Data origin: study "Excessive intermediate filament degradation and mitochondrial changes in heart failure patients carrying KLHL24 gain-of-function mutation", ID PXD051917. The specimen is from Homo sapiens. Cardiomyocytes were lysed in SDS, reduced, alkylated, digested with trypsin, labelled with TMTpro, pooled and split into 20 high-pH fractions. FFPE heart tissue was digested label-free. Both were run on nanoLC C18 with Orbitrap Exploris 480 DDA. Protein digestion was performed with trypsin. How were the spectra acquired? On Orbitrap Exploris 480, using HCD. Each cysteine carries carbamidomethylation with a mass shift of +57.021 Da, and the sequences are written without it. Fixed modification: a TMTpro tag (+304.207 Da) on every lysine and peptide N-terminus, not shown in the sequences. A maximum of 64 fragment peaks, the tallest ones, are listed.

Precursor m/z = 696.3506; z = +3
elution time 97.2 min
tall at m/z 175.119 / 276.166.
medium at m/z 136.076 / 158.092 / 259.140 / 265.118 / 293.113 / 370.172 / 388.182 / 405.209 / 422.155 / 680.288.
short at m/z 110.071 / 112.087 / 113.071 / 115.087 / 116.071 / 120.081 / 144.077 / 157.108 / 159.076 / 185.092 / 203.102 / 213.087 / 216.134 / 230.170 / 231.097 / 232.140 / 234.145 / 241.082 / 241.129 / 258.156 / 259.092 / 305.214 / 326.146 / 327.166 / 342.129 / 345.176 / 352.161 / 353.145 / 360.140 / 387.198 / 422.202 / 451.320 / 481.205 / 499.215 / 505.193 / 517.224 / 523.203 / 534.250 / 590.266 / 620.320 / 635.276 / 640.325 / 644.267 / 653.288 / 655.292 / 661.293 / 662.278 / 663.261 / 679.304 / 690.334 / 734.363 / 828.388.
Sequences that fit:
  DGYMGIGLSAQGVNMNR [0.60]
  something else [0.40]
Precursor neutral mass: 2086.030 Da
Peak labels: 112.087 (imm(R-NH3)); 136.076 (imm(Y)); 157.108 (y1-H2O); 158.092 (y1-NH3); 175.119 (y1); 305.214 (cleaved tag); 534.250 (y4); 640.325 (b3); 690.334 (y6); 828.388 (b5)